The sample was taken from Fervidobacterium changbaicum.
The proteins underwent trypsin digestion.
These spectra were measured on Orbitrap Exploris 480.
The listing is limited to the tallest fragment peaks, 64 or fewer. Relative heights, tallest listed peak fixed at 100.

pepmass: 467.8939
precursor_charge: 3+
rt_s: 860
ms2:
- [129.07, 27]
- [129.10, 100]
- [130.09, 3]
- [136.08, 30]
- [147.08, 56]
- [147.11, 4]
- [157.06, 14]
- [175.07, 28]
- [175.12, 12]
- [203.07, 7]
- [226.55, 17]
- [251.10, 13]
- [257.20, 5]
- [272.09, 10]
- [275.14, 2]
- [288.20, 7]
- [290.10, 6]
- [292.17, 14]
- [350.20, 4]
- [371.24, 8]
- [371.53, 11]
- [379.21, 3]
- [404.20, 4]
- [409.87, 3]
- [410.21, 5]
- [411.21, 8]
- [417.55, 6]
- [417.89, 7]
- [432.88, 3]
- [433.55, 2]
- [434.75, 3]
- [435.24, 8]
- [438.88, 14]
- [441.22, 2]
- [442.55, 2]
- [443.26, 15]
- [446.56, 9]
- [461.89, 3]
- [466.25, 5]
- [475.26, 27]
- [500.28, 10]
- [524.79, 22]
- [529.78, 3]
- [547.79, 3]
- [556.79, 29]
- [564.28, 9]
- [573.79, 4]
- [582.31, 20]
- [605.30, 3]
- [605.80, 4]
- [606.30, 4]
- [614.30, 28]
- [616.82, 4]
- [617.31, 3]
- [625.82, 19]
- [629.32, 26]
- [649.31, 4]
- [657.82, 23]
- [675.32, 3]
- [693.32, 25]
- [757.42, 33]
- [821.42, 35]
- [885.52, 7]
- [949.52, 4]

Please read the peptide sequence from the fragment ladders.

The precursor sits at m/z 467.8939 with charge 3+, so the neutral mass is 1400.660 Da.

y ladder (C-terminus first), start = water + proton (19.018):
y1 175.12: +156.10 = R
y2 288.20: +113.08 = L/I
y3 435.24: +147.04 = M(+15.99)
y4 564.28: +129.04 = E
y5 693.32: +129.04 = E
y6 821.42: +128.10 = K
y7 949.52: +128.10 = K
Mass difference, last y ion to MH+: 452.15 = a stretch of undetermined residues

Series: b; read from: N-terminus; start: a proton (1.007):
b2 175.07: +174.06 = possibly S + S
b3 290.10: +115.03 = D

The complement of y 949.52 lies 163.05 from b 290.10: Y

The steps fix (174.06 Da)DYKKEEM(ox)LR, where a mass stands for residues that they leave open. Leu and Ile weigh the same, so both are written L.

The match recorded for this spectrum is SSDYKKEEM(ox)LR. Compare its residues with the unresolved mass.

The gap of 174.06 is SS, calculated 174.064.
Its calculated mass is 1400.661 Da, and the precursor gives 1400.660.

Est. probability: 99%
Peak assignments: 136.08 is imm. Y; 147.08 is a2; 157.06 is b2-H2O; 175.07 is b2; 175.12 is y1; 203.07 is SD internal; 257.20 is KK internal; 272.09 is b3-H2O; 288.20 is y2; 290.10 is b3; 292.17 is YK internal; 371.24 is y3-CH4SO; 371.53 is y8³⁺; 379.21 is y6-CH4SO²⁺; 409.87 is y9³⁺; 411.21 is y6²⁺; 435.24 is y3; 438.88 is y10³⁺; 443.26 is y7-CH4SO²⁺; 446.56 is precursor-CH4SO³⁺; 461.89 is precursor-H2O³⁺; 466.25 is y7-H2O²⁺; 475.26 is y7²⁺; 500.28 is y4-CH4SO; 524.79 is y8-CH4SO²⁺; 547.79 is y8-H2O²⁺; 556.79 is y8²⁺; 564.28 is y4; 582.31 is y9-CH4SO²⁺; 605.30 is y9-H2O²⁺; 605.80 is y9-H2O²⁺ isotope; 606.30 is y9-H2O²⁺ 2nd isotope; 614.30 is y9²⁺; 625.82 is y10-CH4SO²⁺; 629.32 is y5-CH4SO; 649.31 is y10-NH3²⁺; 657.82 is y10²⁺; 675.32 is y5-H2O; 693.32 is y5; 757.42 is y6-CH4SO; 821.42 is y6; 885.52 is y7-CH4SO; 949.52 is y7